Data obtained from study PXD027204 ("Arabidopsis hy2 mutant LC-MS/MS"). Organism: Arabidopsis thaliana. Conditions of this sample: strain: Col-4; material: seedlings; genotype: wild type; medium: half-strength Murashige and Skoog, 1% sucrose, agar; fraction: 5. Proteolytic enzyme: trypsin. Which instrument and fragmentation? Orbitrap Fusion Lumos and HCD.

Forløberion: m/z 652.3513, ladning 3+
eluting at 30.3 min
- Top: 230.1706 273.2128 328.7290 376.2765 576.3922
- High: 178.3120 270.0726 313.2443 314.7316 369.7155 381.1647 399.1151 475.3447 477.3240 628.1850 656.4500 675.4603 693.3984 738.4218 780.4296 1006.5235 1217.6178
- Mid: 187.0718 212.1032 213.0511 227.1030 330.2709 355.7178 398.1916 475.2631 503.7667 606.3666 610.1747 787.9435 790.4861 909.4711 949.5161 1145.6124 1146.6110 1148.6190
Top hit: [TMT6plex]-C[Trioxidation]K[TMT6plex]PNPESSETK[TMT6plex], 0.90
Elemental formula: C73[13C]12H142N17[15N]3O29S
Monoisotopic mass: 1954.0286 Da
Precursor error: +1.8 ppm
Explained intensity: 46%
Bonds covered: 9 of 10
Order not fixed by the main ion series: P3-N4
Assigned peaks:
230.1706,intact tag
376.2765,y1+
780.4296,y5+
381.1647,b1+
369.7155,b2++
1006.5235,y7+
738.4218,b2+
693.3984,y4+
477.3240,y2+
1217.6178,y9+
787.9435,y10++
475.2631,b4++
606.3666,y3+
949.5161,b4+
909.4711,y6+
503.7667,y7++